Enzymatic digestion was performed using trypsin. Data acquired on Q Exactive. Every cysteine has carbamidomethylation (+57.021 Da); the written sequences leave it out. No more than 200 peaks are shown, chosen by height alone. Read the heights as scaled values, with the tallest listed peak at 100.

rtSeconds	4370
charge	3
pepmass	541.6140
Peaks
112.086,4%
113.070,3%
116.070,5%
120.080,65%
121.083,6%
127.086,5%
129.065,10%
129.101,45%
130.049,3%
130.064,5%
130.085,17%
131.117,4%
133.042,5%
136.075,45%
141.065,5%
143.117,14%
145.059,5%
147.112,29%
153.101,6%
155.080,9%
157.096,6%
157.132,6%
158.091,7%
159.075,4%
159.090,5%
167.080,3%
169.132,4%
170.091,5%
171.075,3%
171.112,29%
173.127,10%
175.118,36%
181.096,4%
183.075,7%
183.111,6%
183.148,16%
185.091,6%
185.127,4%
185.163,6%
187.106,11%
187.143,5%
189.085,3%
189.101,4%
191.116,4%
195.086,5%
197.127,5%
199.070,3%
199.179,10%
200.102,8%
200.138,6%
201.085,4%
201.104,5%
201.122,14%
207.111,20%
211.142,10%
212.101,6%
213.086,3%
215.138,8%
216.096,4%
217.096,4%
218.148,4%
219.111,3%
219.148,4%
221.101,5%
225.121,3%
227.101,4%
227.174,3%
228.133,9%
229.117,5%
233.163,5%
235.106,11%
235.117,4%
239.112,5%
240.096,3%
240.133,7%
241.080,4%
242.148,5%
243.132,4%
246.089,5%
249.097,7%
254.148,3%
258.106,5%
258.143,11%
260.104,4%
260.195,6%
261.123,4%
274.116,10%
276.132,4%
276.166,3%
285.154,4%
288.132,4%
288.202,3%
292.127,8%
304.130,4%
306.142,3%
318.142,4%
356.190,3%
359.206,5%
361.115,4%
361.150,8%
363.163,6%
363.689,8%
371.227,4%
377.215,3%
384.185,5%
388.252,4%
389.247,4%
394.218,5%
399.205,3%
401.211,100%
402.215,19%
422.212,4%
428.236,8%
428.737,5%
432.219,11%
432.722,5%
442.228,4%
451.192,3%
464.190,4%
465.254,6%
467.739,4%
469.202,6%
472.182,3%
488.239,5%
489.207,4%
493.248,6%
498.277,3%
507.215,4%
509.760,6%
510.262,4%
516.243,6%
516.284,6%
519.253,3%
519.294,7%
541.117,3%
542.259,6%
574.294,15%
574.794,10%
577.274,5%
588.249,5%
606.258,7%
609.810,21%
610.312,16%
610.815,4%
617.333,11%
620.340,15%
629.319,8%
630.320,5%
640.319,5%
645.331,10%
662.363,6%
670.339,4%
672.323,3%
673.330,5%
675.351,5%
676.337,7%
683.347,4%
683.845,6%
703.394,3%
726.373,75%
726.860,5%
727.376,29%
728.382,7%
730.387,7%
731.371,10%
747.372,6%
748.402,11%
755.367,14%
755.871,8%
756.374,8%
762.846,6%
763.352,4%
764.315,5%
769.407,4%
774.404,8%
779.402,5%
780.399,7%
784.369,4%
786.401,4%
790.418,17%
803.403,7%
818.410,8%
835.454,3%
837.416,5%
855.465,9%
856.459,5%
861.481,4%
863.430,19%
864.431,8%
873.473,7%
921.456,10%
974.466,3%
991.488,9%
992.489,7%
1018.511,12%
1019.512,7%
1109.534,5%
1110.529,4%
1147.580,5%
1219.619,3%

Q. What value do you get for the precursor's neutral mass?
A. Neutral mass = 3 × (m/z − 1.00728) = 1621.820 Da.

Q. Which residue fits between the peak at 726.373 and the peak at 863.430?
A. Peak-to-peak difference 137.057; matches histidine (H), residue mass 137.059.

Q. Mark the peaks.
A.
- imm. R-NH3, 112.086
- imm. F, 120.080
- imm. F isotope, 121.083
- a2, 143.117
- b2-H2O, 153.101
- y1-NH3, 158.091
- b2, 171.112
- y1, 175.118
- internal-AGV, 228.133
- b3-H2O, 240.133
- b3, 258.143
- internal-GSF-H2O, 274.116
- internal-FAG, 276.132
- internal-GVQ, 285.154
- internal-SFA-H2O, 288.132
- internal-GSF, 292.127
- internal-SFA, 306.142
- internal-AGVQ, 356.190
- internal-GSFA, 363.163
- y6^2+, 363.689
- y3-NH3, 384.185
- y3, 401.211
- y3 isotope, 402.215
- internal-GVQH, 422.212
- y7^2+, 432.219
- y7^2+ isotope, 432.722
- y10^2+, 574.294
- y10^2+ isotope, 574.794
- y11^2+, 609.810
- y11^2+ isotope, 610.312
- y11^2+ 2nd isotope, 610.815
- y5, 629.319
- y5 isotope, 630.320
- y12^2+, 683.347
- y12^2+ isotope, 683.845
- y6, 726.373
- y13^2+, 726.860
- y6 isotope, 727.376
- y6 2nd isotope, 728.382
- y14^2+, 755.367
- y14^2+ isotope, 755.871
- y14^2+ 2nd isotope, 756.374
- y7, 863.430
- y7 isotope, 864.431
- y8-NH3, 974.466
- y8, 991.488
- y8 isotope, 992.489
- y10, 1147.580

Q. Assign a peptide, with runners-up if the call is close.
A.
- LGSFAGVQHPIDPER (99%)

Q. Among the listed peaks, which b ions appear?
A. b2 and b3.